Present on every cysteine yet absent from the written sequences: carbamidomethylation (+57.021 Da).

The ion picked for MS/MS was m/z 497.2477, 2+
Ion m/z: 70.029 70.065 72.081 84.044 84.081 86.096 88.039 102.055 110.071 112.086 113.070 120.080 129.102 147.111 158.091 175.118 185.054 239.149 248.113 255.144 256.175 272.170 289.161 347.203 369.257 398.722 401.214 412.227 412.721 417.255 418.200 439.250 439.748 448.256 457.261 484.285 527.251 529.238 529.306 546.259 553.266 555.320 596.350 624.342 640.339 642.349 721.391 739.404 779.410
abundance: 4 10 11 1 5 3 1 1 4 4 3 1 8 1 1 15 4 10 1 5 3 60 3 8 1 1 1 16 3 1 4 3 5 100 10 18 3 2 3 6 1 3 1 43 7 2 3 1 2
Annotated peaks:
- 175.118: y1
- 272.170: y2
- 256.175: b2
- 369.257: b3
- 484.285: b4
- 555.320: b5
- 158.091: y1-NH3
- 255.144: y2-NH3
- 412.227: y4-H3PO4
- 527.251: y5-H3PO4
- 640.339: y6-H3PO4
- 398.722: y7-H3PO4++
- 239.149: b2-NH3
- 624.342: b6-H3PO4
- 721.391: b7-H3PO4
- 448.256: precursor-H3PO4++
- 70.065: immonium P
- 72.081: immonium V
- 86.096: immonium L/I
- 88.039: immonium D
- 112.086: immonium R-NH3
Leading candidate: VRLDAS[Phospho]PR (high, 99%)
Modified residues: phosphorylation on S6
Precursor mass error: +0.4 ppm

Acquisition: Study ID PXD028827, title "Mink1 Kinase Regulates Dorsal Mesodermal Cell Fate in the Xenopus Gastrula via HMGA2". Organism of origin: Xenopus tropicalis. Recorded for this sample: material: whole embryo lysate, soluble fraction; genotype: wild type; treatment: uninjected control; time: stage 12. Instrument used: LTQ Orbitrap Elite.